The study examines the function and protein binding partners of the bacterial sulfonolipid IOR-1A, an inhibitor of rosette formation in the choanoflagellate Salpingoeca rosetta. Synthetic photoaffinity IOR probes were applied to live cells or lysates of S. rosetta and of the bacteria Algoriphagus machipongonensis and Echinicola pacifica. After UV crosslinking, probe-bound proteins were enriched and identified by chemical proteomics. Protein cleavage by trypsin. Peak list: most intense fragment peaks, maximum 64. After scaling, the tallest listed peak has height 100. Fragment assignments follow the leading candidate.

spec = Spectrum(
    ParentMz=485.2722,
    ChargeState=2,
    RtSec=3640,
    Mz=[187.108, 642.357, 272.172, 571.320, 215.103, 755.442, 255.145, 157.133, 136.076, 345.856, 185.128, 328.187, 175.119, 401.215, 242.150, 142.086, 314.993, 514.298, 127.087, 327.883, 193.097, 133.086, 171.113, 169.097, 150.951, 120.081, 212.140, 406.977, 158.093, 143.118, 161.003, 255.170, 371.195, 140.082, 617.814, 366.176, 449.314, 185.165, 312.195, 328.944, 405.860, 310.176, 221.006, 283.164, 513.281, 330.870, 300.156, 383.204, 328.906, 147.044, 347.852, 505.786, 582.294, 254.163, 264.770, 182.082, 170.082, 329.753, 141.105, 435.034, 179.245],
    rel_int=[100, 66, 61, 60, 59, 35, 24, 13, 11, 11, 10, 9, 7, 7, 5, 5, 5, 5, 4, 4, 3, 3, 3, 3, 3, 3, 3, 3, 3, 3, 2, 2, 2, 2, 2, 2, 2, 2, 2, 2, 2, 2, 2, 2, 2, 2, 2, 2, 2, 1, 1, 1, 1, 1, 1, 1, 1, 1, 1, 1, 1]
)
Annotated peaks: a2 (187.108), y6 (642.357), y2 (272.172), y5 (571.320), b2 (215.103), y7 (755.442), y2-NH3 (255.145), int LA-CO (157.133), int LA (185.128), b3 (328.187), y1 (175.119), y3 (401.215), int LAG (242.150), y4 (514.298), int GL (171.113), y1-NH3 (158.093), int GL-CO (143.118), int AGLE (371.195), b3-H2O (310.176), int GLE (300.156), y3-H2O (383.204), y2-H2O (254.163)
Sequence: DVLAGLEPR (high)
Mods: none | Monoisotopic mass: 968.5291 Da | Bonds covered: 7 of 8 | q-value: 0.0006 | From protein: RCR-type E3 ubiquitin transferase (PTSG_11546, F2TVK2) | Observed mass: 968.530 Da | Stretches of unproven order: D1-V2